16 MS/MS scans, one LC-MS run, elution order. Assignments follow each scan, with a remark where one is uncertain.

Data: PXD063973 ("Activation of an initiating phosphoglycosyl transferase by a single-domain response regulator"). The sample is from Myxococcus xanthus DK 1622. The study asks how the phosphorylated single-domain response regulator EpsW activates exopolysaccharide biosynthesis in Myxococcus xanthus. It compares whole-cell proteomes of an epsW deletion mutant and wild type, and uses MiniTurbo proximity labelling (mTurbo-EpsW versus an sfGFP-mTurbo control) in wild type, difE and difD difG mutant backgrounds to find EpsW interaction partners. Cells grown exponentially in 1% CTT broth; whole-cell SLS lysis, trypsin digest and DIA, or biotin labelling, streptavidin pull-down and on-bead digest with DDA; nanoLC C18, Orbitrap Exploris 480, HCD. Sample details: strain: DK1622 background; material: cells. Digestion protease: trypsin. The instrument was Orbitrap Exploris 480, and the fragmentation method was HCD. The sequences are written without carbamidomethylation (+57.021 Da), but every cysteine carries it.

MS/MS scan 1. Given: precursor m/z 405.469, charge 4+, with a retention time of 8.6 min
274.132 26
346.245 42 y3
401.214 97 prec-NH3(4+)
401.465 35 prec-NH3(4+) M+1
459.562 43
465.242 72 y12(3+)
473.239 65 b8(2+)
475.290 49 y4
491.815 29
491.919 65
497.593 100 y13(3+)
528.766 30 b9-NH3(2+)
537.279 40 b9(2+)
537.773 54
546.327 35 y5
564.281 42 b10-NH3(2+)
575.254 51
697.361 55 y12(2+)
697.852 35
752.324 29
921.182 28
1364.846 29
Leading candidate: KPPQDHIEQAEAKK 90%
From protein: fructose-bisphosphate aldolase (MXAN_3743, Q1D5Z8)
Protein's organism: Myxococcus xanthus

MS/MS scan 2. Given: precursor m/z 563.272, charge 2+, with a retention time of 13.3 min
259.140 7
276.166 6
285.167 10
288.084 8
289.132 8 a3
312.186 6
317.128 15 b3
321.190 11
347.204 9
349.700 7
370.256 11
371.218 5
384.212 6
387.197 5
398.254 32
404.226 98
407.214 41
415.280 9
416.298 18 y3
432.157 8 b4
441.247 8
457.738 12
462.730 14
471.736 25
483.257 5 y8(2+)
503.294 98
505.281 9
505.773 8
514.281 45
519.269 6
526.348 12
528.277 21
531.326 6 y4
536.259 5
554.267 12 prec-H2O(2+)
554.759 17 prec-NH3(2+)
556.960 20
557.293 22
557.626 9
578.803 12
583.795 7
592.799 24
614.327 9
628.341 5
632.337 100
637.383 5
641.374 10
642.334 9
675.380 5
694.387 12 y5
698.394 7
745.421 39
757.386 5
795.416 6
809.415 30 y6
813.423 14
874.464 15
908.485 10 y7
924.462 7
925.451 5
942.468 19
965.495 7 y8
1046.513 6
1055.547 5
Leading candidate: CGVDYDIRK 90%
From protein: NADH-quinone oxidoreductase subunit D (nuoD, Q1D8S7)
Protein's organism: Myxococcus xanthus

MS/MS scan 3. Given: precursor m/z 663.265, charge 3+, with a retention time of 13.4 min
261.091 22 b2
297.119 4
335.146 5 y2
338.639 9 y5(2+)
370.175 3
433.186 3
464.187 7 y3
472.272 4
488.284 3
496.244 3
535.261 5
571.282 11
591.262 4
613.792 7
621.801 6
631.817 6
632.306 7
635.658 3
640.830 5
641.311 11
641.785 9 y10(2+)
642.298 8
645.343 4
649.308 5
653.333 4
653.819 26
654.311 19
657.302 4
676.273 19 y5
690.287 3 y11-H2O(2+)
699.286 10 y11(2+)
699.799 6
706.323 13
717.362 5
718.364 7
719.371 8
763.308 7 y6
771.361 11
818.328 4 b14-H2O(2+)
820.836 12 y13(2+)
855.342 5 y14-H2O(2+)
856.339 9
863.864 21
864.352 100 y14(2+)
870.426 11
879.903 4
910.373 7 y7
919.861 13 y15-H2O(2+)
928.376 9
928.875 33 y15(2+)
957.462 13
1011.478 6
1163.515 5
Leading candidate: MESNEN(deam)RTDFSPDECR 90% or MESN(deam)ENRTDFSPDECR 5%
Same sequence; the site is what is uncertain.
From protein: oxoglutarate dehydrogenase (succinyl-transferring) (sucA, Q1CZK3)
Protein's organism: Myxococcus xanthus

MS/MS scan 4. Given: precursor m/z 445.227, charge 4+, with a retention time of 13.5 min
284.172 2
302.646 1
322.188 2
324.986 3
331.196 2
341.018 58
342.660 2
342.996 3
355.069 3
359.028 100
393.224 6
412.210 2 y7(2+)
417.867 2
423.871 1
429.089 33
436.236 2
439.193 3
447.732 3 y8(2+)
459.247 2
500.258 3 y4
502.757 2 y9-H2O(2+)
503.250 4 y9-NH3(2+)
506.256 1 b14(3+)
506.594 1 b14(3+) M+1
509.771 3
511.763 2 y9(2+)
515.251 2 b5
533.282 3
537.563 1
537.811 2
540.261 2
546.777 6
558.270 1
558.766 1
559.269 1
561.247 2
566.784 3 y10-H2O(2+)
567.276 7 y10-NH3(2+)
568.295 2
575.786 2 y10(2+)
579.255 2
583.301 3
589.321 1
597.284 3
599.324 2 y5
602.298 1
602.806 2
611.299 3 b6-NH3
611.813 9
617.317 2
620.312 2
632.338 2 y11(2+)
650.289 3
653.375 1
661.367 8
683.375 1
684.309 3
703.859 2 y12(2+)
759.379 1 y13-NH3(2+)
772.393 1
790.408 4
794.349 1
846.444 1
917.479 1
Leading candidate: ATAQE(me)IQQASHVTHSR 40%

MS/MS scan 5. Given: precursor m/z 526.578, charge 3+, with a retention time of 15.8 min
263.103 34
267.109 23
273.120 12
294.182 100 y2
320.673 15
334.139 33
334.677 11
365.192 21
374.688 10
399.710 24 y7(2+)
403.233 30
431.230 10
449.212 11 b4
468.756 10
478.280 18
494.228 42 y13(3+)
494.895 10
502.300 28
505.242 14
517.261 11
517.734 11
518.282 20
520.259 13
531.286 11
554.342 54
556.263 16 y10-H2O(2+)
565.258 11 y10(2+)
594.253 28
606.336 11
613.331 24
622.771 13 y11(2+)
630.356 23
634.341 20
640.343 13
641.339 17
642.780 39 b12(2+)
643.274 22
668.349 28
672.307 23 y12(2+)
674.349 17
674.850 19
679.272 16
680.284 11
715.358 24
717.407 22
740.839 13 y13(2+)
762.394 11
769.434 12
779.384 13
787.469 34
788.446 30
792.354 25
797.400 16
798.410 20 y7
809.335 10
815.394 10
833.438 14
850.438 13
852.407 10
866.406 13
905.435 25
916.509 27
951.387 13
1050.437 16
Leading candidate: PHVDESDGGKFDFK 80%

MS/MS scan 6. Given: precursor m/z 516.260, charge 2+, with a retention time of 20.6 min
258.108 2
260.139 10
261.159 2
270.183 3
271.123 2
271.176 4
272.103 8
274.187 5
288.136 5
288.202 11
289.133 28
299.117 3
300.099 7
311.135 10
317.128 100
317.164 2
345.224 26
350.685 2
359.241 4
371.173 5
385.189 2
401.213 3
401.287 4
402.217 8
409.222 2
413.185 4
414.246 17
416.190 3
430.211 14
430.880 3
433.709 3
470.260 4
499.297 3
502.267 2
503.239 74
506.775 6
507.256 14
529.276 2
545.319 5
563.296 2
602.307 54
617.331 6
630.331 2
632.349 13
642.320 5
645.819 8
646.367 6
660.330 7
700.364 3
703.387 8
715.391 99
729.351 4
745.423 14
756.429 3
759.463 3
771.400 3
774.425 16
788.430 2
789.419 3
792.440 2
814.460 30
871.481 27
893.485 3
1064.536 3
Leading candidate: no confident match

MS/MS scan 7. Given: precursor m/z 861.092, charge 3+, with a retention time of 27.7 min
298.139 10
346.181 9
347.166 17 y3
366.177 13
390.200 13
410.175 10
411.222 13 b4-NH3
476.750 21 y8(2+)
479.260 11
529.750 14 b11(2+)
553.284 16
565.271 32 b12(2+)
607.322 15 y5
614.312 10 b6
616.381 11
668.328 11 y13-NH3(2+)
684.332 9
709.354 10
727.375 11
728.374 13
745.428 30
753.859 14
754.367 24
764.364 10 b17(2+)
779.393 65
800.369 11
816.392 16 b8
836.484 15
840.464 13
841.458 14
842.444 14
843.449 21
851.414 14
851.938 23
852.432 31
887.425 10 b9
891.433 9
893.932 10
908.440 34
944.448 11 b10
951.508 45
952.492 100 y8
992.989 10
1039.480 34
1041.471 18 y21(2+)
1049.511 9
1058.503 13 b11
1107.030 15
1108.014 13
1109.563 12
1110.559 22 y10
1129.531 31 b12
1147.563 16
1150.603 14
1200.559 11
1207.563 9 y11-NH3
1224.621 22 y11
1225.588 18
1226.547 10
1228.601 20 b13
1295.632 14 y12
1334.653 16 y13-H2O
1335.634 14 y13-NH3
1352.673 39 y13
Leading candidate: AKVEADMAAGNAVGANGTPTFFIN(deam)GR as its M+1 isotope 90%
From protein: DSBA-like thioredoxin domain protein (MXAN_3206, Q1D7G6)
Protein's organism: Myxococcus xanthus

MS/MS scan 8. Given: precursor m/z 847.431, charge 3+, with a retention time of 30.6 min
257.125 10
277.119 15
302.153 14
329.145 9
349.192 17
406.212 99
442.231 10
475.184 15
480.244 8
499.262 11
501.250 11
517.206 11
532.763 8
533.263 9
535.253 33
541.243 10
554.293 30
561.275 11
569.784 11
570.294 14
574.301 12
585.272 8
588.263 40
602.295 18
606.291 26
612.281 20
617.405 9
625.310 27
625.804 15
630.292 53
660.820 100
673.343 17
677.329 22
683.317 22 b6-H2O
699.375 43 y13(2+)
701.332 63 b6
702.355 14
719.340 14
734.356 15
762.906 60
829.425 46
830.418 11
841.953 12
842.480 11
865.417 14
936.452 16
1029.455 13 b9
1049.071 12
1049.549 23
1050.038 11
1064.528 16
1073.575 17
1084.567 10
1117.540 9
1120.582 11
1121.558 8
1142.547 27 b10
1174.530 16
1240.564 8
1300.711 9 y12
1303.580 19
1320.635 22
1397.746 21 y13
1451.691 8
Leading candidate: SRDDLNAEQLPPSMETLIVAPSR as its M+1 isotope 35%

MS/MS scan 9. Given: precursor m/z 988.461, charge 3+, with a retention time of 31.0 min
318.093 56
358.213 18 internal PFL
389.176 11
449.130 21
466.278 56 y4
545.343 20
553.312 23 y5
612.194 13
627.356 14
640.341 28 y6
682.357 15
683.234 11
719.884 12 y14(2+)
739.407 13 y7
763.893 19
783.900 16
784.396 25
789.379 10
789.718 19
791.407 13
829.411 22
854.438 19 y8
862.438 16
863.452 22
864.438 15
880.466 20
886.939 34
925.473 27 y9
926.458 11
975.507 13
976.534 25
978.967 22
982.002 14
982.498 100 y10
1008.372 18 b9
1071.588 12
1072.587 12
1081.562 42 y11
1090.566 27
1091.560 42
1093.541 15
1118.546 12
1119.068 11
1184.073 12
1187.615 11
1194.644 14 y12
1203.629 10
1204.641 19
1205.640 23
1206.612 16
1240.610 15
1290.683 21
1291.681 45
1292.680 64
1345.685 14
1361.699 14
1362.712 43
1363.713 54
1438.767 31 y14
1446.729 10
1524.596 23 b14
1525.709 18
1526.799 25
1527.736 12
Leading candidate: FDDADESEVTSEAQPFLVGADVSSPPPR as its M+1 isotope 90%
From protein: Tetratricopeptide repeat protein (MXAN_1423, Q1DCE3)
Protein's organism: Myxococcus xanthus

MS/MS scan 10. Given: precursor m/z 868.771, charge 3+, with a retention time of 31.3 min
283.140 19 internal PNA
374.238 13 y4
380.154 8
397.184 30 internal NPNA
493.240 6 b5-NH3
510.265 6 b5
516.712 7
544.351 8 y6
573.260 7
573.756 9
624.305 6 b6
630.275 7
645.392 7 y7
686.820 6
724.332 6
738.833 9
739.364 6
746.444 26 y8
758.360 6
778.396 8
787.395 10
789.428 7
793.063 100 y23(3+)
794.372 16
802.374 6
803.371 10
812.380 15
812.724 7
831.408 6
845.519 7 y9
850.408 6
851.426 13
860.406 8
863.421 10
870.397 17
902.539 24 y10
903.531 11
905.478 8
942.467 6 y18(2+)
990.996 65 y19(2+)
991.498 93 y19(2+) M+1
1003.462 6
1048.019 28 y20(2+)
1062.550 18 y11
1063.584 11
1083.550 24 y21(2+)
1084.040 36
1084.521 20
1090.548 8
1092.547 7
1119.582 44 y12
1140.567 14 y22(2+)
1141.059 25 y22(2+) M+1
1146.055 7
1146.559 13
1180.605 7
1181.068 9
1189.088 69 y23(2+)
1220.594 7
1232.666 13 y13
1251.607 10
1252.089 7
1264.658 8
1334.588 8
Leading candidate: INPNANPEQVCLLGCGVTTGLGAVK, carrying a sodium ion in place of a proton (+21.982 Da) at an undetermined site 90%
From protein: S-(hydroxymethyl)glutathione dehydrogenase (MXAN_7094, Q1CWL6)
Protein's organism: Myxococcus xanthus

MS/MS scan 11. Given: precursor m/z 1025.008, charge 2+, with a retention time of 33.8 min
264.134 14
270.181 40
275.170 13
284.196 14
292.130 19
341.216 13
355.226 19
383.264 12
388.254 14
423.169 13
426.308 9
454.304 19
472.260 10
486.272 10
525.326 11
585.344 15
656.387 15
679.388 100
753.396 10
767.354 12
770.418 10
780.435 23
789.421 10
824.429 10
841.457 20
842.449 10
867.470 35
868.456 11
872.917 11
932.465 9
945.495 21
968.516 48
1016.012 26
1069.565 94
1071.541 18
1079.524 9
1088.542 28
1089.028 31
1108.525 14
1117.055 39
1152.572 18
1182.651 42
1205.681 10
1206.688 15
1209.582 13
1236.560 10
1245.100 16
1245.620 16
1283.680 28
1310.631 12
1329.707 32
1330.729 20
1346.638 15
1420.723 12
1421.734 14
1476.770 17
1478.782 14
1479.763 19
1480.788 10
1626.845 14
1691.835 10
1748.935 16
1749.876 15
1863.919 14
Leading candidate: no peptide assigned

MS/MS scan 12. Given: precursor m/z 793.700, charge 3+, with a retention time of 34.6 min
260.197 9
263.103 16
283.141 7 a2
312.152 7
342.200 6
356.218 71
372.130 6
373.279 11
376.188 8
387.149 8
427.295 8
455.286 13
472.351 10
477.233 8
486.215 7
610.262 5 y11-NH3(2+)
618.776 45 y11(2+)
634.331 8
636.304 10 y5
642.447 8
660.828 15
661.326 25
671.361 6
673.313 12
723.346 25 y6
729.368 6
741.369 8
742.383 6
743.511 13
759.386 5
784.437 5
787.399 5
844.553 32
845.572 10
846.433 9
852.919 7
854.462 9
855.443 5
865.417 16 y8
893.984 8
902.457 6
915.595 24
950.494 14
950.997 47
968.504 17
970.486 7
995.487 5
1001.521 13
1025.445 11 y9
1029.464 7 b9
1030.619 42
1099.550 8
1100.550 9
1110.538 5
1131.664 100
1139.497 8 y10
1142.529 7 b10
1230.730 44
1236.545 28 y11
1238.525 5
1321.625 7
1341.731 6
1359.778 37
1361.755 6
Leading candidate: FYQADFLSGLPNCAASFENAR as its M+1 isotope 90%
From protein: Uncharacterized protein (MXAN_1365, Q1DCK1)
Protein's organism: Myxococcus xanthus

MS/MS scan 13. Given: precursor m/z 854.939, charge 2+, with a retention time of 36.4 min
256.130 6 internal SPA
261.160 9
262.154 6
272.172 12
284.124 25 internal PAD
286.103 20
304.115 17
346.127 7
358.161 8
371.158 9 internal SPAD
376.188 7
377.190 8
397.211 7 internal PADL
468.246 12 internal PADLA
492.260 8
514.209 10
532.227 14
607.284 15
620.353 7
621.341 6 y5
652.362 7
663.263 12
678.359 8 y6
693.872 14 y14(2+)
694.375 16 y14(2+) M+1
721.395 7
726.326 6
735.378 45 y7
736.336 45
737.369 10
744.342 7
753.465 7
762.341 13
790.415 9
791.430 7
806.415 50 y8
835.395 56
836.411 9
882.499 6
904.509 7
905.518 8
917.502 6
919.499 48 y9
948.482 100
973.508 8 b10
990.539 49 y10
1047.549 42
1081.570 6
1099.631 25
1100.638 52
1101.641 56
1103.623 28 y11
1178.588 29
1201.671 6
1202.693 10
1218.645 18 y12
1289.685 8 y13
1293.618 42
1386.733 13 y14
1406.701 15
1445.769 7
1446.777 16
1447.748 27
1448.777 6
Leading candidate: FSSPADLALAGGFLADR as its M+1 isotope 99%
From protein: Acyl-CoA oxidase/dehydrogenase middle domain-containing protein (MXAN_2379, Q1D9S4)
Protein's organism: Myxococcus xanthus

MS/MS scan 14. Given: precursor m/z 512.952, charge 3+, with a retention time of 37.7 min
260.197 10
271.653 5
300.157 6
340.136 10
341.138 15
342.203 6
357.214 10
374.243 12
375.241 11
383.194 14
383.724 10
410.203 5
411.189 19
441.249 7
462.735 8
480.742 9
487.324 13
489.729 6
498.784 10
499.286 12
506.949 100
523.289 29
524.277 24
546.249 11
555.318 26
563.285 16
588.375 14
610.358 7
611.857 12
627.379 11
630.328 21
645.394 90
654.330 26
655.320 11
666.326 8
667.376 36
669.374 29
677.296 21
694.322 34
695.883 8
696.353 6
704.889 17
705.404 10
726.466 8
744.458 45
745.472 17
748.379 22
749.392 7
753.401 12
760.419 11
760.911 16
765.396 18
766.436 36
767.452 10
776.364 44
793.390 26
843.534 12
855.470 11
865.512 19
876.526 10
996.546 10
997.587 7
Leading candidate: unidentified

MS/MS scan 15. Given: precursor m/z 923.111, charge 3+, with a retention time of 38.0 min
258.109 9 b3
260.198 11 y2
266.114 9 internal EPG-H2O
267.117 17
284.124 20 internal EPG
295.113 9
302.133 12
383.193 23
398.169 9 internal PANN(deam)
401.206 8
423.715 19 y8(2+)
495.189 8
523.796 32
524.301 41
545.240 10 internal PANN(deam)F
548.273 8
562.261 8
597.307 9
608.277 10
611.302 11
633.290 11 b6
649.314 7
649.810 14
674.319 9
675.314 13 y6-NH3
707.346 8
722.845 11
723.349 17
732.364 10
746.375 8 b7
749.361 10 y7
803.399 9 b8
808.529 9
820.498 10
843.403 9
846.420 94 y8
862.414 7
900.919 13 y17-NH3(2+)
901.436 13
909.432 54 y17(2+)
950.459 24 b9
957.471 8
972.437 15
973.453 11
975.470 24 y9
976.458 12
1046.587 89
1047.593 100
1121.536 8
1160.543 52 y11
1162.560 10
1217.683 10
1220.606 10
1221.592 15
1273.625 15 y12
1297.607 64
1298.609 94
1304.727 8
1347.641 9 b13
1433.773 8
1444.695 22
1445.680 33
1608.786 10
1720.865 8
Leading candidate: AEGFEVLGFPANN(deam)FLGQEPGSESEIK 50% or AEGFEVLGFPAN(deam)NFLGQEPGSESEIK 35%
Same sequence; the site is what is uncertain.
From protein: Glutathione peroxidase (MXAN_7090, Q1CWM0)
Protein's organism: Myxococcus xanthus

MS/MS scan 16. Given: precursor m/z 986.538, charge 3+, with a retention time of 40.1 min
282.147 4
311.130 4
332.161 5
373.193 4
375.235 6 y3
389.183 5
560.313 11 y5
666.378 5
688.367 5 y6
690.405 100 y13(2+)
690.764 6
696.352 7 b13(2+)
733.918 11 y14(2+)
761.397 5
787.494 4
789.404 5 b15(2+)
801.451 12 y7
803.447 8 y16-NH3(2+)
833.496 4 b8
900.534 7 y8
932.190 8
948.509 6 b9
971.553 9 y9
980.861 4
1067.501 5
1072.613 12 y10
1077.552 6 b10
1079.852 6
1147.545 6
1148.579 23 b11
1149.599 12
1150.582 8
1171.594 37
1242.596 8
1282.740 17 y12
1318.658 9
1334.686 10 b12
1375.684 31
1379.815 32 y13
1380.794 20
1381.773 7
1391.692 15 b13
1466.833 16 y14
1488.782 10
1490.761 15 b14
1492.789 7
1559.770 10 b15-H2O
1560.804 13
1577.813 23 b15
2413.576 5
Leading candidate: ALEVLHAVDEAWGVSPPITAVLQGQSLR as its M+1 isotope 99%
From protein: Nonribosomal peptide synthetase (MXAN_4002, Q1D591)
Protein's organism: Myxococcus xanthus